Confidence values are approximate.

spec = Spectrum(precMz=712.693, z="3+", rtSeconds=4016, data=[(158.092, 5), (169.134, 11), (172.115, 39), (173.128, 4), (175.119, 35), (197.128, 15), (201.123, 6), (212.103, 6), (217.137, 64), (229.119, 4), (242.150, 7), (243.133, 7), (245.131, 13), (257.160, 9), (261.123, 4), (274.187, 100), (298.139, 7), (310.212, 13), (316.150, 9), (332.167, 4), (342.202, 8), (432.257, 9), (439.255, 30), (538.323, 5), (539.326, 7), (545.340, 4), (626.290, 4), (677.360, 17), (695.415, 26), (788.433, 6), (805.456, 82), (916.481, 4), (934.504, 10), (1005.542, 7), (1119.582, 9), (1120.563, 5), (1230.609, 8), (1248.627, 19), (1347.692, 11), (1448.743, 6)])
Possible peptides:
1. MLSDIQTVENAEPYIREK	secure, 99%
Molecular formula: C92H150N24O32S
Calculated monoisotopic mass: 2135.0569 Da
Explained intensity: 42%
Backbone bonds with an ion: 11 of 17
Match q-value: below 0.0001
From protein: Citrate synthase (citZ, A0A0B6AR16)
Position in protein: 228-245
Species: Priestia megaterium
Precursor neutral mass: 2135.057 Da
Stretches of unproven order: M1-L2, D4-Q6, P13-Y14, R16-K18
What each peak is:
805.456	y6
217.137	a2
1248.627	y10
245.131	b2
1347.692	y11
934.504	y7
316.150	internal LSD
1119.582	y9
432.257	y3
1230.609	y10-H2O
298.139	internal AEP
1005.542	y8
1448.743	y12
788.433	y6-NH3
916.481	y7-H2O
545.340	y4
332.167	b3

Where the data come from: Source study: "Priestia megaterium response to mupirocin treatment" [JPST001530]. The origin of the sample is Priestia megaterium NBRC 15308 = ATCC 14581. Sample conditions: strain: NBRC 15308 (ATCC 14581). Protein cleavage by trypsin. Instrument | Q Exactive.